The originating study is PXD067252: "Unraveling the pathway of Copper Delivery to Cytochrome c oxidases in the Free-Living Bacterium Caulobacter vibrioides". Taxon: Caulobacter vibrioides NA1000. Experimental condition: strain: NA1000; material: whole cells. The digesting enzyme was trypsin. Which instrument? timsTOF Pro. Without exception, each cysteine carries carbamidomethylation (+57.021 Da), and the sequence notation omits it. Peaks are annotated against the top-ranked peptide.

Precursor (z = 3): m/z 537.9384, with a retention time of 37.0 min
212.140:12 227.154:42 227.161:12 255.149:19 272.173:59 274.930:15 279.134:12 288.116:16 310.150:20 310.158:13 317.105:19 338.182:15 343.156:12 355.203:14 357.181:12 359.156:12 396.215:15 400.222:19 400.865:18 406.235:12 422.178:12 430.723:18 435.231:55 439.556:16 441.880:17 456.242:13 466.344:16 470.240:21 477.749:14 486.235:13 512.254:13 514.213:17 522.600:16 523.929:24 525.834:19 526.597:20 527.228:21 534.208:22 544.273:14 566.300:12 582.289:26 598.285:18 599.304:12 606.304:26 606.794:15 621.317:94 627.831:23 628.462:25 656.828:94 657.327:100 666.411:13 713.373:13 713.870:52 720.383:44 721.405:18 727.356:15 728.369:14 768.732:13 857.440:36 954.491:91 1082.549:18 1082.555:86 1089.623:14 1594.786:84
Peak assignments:
279.13 y2+
435.23 y3+
621.32 y4+
720.38 y5+
857.44 y6+
954.49 y7+
477.75 y7++
1082.56 y9+
606.30 y10++
656.83 y11++
713.37 y12++
512.25 b4-H2O+
272.17 a2+
359.16 internal-TEGA
657.33 y11++ isotope
Peptide: WLTEGAPHVWRPY
Confidence: 0.99
Modified residues: none | Matched intensity: 45% | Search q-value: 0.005 | Protein: Adenosylmethionine-8-amino-7-oxononanoate aminotransferase (bioA, A0A0H3C742) | Taxon: Caulobacter vibrioides | Measured neutral mass: 1610.793 Da | Termini: one end was not made by the enzyme | Stretches of unproven order: G5-A6, P12-Y13